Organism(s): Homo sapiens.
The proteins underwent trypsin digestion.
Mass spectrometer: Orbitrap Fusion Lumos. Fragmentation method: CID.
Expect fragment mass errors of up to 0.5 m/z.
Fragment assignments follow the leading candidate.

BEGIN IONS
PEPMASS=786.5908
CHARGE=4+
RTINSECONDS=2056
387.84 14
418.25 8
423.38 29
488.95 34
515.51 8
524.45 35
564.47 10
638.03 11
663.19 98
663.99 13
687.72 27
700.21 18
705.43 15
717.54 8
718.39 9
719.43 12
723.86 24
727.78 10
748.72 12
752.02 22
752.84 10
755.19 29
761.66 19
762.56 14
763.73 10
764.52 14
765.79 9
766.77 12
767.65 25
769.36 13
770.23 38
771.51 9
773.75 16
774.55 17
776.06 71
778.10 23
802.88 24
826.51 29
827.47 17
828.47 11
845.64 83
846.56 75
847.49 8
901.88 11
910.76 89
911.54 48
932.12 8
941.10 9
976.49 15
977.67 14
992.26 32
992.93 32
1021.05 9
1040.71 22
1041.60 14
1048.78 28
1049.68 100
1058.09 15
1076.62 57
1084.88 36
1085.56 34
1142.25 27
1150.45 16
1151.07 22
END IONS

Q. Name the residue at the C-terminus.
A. R, that is, arginine.

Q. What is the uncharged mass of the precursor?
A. 3142.334 Da, where the mass equals 4 times (m/z − 1.00728).

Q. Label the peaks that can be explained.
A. y7 (769.36) | y14^2 (752.02) | y17^2 (910.76) | y18^2 (992.26) | y20^2 (1084.88) | y21^2 (1150.45) | b2 (418.25) | b6 (774.55) | b8 (976.49) | y11^2 or y16^3 (564.47) | y16^2 or b7 (845.64)

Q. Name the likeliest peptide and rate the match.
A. (+229.16)-TSPSDGAMANYESTEVM(+15.99)GDGESAHDSPR (0.99)

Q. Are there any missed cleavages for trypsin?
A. It has none.

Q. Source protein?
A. Isoform 2 of GTPase-activating protein and VPS9 domain-containing protein 1 (GAPVD1, Q14C86-2), residues 1043 to 1070; number of other genes with the same peptide: 2.

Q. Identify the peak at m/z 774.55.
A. Ion: b6. m/z: 774.55. Corresponds to the first 6 residues (TSPSDG), charge 1+.